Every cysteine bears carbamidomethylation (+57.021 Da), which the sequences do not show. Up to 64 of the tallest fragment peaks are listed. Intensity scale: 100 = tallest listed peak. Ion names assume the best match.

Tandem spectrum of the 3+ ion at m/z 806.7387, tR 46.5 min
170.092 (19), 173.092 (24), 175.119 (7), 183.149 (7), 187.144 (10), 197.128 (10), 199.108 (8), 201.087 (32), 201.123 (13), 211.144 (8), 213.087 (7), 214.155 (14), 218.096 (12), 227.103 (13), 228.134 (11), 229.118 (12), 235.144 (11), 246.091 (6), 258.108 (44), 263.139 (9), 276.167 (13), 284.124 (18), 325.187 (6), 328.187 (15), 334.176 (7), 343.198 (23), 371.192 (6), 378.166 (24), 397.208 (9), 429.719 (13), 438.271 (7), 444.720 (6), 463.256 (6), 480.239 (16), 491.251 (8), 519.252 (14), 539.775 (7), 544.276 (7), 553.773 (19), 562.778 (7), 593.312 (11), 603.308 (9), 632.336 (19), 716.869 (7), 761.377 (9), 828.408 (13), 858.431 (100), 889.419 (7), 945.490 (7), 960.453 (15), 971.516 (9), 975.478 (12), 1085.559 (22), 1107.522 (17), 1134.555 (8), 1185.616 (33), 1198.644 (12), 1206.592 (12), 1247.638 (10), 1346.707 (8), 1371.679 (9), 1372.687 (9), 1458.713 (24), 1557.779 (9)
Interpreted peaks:
  438.271 y3
  828.408 y7
  975.478 y8
  1185.616 y10
  593.312 y10++
  1371.679 y12
  1458.713 y13
  1557.779 y14
  201.087 b2
  258.108 b3
  371.192 b4
  173.092 a2
  343.198 a4
  284.124 int(GEP)
  328.187 int(VDI)
  334.176 int(GIY)
  378.166 int(YVD)
  397.208 int(GEPL)
  491.251 int(IYVD)
  1372.687 y12 13C
Peptide call: AEGIYVDIVSGEPLFSSTDKYK
Posterior probability: 90%
Chemical formula: C110H168N24O37; Mass error: -2.5 ppm; Species: Aliivibrio salmonicida; Neutral mass: 2417.194 Da

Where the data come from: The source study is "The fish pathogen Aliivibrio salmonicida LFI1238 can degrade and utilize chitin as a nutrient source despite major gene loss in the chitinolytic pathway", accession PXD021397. The origin of the sample is Aliivibrio salmonicida LFI1238. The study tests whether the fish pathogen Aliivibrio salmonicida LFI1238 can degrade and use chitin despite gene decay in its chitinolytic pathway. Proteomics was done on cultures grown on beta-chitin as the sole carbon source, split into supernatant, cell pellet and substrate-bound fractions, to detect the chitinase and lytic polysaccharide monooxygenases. Digestion was done with trypsin. Spectra from Q Exactive, fragmentation method HCD.